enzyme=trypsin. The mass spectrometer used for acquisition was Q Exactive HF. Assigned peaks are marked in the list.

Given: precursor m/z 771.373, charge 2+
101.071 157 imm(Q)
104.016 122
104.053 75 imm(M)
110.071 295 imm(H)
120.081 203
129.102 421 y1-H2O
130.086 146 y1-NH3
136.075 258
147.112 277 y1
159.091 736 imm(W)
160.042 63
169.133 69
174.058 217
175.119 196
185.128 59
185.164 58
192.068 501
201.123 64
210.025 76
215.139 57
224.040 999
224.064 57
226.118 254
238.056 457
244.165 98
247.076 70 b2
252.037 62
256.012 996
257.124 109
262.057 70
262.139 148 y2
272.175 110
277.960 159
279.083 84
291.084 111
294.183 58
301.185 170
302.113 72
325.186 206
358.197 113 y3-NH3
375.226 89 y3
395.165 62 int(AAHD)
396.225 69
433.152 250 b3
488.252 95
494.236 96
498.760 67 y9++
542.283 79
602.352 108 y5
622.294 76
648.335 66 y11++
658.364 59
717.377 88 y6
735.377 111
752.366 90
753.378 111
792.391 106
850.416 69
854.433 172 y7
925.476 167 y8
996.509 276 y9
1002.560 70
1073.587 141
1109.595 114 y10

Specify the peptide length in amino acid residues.
It contains 13 residues.

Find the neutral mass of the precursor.
Neutral mass: 1540.731 Da; formula: (m/z − 1.00728) × 2.

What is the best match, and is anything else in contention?
MDWLAAHDVQLDK
Confidence in the match: 99%

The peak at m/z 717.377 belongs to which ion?
The identity of the m/z 717.377 peak is y6: the last 6 residues (DVQLDK), charge 1+.

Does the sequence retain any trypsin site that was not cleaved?
Zero.

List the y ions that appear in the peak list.
y1, y2, y3, y5, y6, y7, y8, y9, y10 and y11.